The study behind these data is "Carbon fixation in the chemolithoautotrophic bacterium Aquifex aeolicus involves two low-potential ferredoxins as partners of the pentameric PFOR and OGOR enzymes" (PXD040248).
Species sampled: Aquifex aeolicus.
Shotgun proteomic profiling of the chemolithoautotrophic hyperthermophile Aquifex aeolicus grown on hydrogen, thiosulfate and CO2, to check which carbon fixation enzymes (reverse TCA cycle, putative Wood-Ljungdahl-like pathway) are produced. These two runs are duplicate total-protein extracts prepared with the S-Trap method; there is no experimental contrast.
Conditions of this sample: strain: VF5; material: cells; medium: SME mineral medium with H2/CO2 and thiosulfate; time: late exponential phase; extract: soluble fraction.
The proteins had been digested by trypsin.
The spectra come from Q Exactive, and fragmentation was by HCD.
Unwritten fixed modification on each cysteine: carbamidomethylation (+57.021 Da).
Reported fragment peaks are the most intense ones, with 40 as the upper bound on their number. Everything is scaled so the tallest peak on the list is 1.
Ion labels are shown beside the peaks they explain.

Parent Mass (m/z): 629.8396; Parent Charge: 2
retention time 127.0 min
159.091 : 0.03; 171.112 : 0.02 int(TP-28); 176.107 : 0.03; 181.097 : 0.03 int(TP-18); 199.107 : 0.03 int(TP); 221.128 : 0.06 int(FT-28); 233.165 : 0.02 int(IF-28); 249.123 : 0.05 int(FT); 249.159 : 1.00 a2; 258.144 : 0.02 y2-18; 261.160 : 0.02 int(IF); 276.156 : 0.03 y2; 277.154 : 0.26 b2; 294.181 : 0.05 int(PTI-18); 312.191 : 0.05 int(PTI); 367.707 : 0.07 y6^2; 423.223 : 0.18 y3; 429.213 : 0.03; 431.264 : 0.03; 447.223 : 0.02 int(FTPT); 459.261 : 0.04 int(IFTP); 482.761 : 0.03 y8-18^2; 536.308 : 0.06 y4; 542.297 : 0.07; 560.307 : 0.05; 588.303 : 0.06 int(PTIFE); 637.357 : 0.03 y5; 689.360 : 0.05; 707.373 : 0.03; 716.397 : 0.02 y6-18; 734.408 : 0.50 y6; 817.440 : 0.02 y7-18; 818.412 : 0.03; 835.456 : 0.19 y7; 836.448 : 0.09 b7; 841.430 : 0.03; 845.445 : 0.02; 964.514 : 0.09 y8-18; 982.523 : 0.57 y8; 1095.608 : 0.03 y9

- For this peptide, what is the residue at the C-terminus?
  K (lysine).

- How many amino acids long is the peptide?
  10 residues.

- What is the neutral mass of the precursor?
  1257.665 Da, where the mass equals 2 times (m/z − 1.00728).

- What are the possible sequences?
  - YIFTPTIFEK | 0.99

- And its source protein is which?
  UTP--glucose-1-phosphate uridylyltransferase (galF, O67602), residues 207 to 216.